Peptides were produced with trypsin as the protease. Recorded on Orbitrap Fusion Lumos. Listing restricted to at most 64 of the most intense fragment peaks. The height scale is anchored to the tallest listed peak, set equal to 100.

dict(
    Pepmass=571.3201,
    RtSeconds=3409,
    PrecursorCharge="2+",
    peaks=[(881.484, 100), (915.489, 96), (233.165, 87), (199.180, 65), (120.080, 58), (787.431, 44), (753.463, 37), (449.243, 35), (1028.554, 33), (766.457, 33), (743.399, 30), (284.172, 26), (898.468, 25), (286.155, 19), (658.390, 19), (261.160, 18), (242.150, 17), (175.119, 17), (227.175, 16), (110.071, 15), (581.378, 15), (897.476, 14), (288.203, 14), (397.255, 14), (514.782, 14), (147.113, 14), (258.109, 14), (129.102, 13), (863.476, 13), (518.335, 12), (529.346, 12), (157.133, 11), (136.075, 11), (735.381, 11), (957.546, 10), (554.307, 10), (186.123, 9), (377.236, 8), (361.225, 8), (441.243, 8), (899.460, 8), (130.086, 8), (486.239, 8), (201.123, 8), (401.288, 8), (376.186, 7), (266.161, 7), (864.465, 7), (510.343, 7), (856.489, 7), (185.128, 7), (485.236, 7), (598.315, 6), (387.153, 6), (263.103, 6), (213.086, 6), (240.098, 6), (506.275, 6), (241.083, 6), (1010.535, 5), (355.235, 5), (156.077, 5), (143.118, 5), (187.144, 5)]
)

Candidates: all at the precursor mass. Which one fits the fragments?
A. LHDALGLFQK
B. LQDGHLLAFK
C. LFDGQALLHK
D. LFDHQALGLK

Which one? C, LFDGQALLHK. Matched b and y fragment ions: 3 for A, 4 for B, 12 for C and 8 for D.

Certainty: 99%
Peak identities: {"immonium H": 110.071, "immonium F": 120.080, "y_1-H2O+": 129.102, "y_1-NH3+": 130.086, "y_1+": 147.113, "int AL-CO": 157.133, "int AL": 185.128, "int LL-CO": 199.180, "int LL": 227.175, "a_2+": 233.165, "b_2+": 261.160, "int FD": 263.103, "y_2-H2O+": 266.161, "y_2+": 284.172, "b_3+": 376.186, "y_3+": 397.255, "y_8++": 441.243, "y_4+": 510.343, "y_9++": 514.782, "y_5+": 581.378, "y_7+": 766.457, "y_8-H2O+": 863.476, "y_8-NH3+": 864.465, "y_8+": 881.484, "y_9-H2O+": 1010.535, "y_9+": 1028.554}